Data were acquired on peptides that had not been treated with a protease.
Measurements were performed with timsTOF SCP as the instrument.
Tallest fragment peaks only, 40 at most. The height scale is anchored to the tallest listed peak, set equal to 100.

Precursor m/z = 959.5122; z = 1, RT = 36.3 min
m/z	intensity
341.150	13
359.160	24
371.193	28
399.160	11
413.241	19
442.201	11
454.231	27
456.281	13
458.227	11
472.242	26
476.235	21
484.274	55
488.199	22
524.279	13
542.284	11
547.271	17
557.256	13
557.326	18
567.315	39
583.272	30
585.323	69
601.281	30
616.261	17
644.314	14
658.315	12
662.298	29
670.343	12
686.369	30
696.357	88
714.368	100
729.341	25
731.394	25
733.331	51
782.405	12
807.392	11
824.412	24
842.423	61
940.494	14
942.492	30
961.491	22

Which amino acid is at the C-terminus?
Valine, V.

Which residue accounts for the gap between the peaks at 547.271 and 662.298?
The two peaks differ by 115.027; this matches aspartate (D), residue mass 115.027.

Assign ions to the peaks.
ion	m/z
y4+	476.235
y5+ +A	547.271
y6+ +D	662.298
y7+ +A	733.331
b4+	413.241
b5+ +A	484.274
b6+ +T	585.323
b7+ +E	714.368
b8+ +Q	842.423
y4-H2O+	458.227
b6-H2O+	567.315
b7-H2O+	696.357
b8-H2O+	824.412
a5+	456.281
a6+	557.326
a7+	686.369
int(TEQ-H2O)	341.150
int(TEQ)	359.160
int(LADA)	371.193

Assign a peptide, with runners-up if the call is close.
ILADATEQV [95%]

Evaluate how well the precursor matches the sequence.
By calculation the m/z is 959.5044, which means an error of +8.1 ppm.

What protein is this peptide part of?
Apoptosis inhibitor 5 (API5, Q9BZZ5), residues 13 to 21.

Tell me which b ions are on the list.
b4, b5, b6, b7 and b8.